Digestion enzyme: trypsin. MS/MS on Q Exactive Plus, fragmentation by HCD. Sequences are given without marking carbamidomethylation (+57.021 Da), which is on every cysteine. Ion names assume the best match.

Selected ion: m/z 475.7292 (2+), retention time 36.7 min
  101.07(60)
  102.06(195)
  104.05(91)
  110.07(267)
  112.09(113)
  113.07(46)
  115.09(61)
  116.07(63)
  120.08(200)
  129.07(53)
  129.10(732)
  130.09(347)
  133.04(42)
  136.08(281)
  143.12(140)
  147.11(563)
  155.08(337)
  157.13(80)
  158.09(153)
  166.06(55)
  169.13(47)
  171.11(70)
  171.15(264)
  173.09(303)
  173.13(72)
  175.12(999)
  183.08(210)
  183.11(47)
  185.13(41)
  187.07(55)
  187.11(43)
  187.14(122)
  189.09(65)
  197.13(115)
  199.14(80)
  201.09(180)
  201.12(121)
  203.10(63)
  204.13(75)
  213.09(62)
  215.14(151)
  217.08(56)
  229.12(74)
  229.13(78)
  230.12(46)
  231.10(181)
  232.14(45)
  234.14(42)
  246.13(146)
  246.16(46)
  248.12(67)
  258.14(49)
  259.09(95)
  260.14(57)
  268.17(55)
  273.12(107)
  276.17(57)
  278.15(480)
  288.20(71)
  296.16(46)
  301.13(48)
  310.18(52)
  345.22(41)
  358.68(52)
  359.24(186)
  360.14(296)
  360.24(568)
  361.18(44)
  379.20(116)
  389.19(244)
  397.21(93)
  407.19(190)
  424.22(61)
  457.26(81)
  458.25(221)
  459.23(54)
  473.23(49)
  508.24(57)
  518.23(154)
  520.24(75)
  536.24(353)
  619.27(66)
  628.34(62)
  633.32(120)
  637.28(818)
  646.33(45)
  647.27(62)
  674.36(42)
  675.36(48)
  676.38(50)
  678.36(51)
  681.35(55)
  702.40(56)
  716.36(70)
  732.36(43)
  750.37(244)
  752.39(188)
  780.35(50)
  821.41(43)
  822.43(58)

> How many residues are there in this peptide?
8 residues in total.

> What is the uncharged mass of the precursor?
Mass (neutral) 949.444 Da, computed as (m/z − 1.00728) × 2.

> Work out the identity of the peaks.
147.11 (y1 +K) | 278.15 (y2 +M) | 407.19 (y3 +E) | 536.24 (y4 +E) | 637.28 (y5 +T) | 750.37 (y6 +L) | 821.41 (y7 +A) | 201.09 (b2 +EA) | 129.10 (y1-H2O) | 130.09 (y1-NH3) | 260.14 (y2-H2O) | 389.19 (y3-H2O) | 518.23 (y4-H2O) | 619.27 (y5-H2O) | 732.36 (y6-H2O) | 183.08 (b2-H2O) | 296.16 (b3-H2O) | 397.21 (b4-H2O) | 102.06 (a1) | 173.09 (a2) | 360.14 (int TEE) | 473.23 (int LTEE) | 104.05 (imm M)

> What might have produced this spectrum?
#1 EALTEEMK - 99%